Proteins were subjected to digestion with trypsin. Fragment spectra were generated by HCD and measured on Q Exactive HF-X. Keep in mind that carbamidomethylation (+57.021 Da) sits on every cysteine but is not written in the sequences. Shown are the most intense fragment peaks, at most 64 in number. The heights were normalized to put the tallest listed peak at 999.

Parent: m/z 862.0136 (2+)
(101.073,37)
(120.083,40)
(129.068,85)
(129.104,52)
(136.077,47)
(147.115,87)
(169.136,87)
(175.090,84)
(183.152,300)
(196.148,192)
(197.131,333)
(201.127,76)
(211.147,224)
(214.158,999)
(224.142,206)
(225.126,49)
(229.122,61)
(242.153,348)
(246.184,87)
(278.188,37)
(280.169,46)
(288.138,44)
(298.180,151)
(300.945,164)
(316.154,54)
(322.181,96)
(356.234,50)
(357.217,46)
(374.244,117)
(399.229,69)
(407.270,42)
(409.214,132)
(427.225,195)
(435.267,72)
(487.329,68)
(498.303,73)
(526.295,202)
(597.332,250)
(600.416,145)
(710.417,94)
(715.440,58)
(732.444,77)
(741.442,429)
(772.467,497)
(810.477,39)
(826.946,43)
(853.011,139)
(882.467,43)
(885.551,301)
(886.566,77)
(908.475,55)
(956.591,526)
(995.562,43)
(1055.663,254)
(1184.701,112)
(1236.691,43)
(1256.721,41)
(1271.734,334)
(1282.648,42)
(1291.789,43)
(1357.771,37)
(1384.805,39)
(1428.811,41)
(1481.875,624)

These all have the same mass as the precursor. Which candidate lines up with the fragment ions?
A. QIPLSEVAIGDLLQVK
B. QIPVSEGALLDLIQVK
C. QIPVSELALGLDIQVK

Choice A (QIPLSEVAIGDLLQVK). Matched fragment ions of the b and y series: 16 for A, 11 for B and 13 for C.

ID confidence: 99%
Fragment matches: 101.073 a1, 129.104 y1-H2O, 147.115 y1, 183.152 internal-IP-CO, 201.127 internal-LS, 211.147 internal-IP, 214.158 a2, 224.142 b2-H2O, 225.126 b2-NH3, 229.122 internal-EV, 242.153 b2, 246.184 y2, 280.169 internal-PLS-H2O, 298.180 internal-PLS, 316.154 internal-SEV, 322.181 b3-NH3, 356.234 y3-H2O, 357.217 y3-NH3, 374.244 y3, 399.229 internal-IGDL, 427.225 internal-PLSE, 435.267 b4-NH3, 487.329 y4, 526.295 internal-PLSEV, 597.332 internal-PLSEVA, 600.416 y5, 715.440 y6, 741.442 y14²⁺, 772.467 y7, 853.011 p-H2O²⁺, 885.551 y8, 956.591 y9, 1055.663 y10, 1184.701 y11, 1236.691 b12, 1271.734 y12, 1481.875 y14